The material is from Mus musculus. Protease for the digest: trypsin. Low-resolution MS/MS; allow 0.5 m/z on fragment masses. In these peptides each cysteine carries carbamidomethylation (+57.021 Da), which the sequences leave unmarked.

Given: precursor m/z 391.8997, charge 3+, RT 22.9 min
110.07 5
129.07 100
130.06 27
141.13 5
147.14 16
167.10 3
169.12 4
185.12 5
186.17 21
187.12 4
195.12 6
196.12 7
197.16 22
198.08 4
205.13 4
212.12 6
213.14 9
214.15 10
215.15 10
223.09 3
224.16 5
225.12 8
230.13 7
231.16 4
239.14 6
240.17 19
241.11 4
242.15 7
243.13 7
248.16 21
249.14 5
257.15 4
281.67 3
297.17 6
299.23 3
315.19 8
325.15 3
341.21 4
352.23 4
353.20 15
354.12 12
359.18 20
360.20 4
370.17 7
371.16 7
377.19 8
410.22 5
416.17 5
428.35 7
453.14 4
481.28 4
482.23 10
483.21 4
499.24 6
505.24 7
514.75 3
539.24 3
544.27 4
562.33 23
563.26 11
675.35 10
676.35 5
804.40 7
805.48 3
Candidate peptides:
1) KQLELGKETK (almost certain)
Molecular formula: C51H92N14O17; Monoisotopic mass: 1172.6765 Da; Precursor error: +0.7 ppm; Share of listed intensity explained: 52%; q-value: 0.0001; Taxon: Mus musculus; Residues whose order the peaks leave open: K1-Q2, G6-K7
Identified fragments: 129.07 y1-H2O or b2(2+), 562.33 y5, 248.16 y2, 359.18 y3-H2O, 240.17 b2-NH3, 147.14 y1, 353.20 b3-NH3, 563.26 y5 isotope, 675.35 y6, 482.23 b4-NH3, 377.19 y3, 230.13 y2-H2O, 370.17 b3, 804.40 y7, 499.24 b4, 239.14 b2-H2O, 676.35 y6 isotope, 257.15 b2, 481.28 b4-H2O, 352.23 b3-H2O, 281.67 y5(2+), 805.48 y7 isotope